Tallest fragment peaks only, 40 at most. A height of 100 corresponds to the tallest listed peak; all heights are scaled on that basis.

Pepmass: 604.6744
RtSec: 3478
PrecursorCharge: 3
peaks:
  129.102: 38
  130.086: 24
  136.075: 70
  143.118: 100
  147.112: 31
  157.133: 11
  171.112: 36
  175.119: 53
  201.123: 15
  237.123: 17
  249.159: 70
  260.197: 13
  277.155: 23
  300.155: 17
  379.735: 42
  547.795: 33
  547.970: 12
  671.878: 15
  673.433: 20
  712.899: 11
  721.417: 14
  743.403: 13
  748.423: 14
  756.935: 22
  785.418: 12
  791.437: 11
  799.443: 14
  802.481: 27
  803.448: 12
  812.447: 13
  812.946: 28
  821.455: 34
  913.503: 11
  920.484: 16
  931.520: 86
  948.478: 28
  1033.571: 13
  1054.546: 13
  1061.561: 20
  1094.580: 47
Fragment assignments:
- 143.118: a2
- 171.112: b2
- 175.119: y1
- 300.155: b3
- 379.735: y6^2
- 547.970: y14^3
- 671.878: y11^2
- 712.899: y12-NH3^2
- 721.417: y12^2
- 748.423: y13-NH3^2
- 756.935: y13^2
- 812.447: y14-H2O^2
- 812.946: y14-NH3^2
- 821.455: y14^2
- 1054.546: b10
ID: GIEAVEAIRDISINRR
P(correct): 90%
Mods: none
Calculated monoisotopic mass: 1811.0013 Da
Error: +0.0 ppm
Cleavages seen: 6 of 15
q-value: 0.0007
Protein match: TROVE domain-containing protein (DPMN_100593, A0A9D4LG75)
Residues: 78-93
Precursor neutral mass: 1811.001 Da
Residues whose order the peaks leave open: G1-I2, E6-D10, I11-R15

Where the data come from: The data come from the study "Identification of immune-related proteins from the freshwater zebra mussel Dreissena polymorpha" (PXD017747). The sample derives from Dreissena polymorpha. Digestion was done with trypsin. Recorded on Q Exactive HF.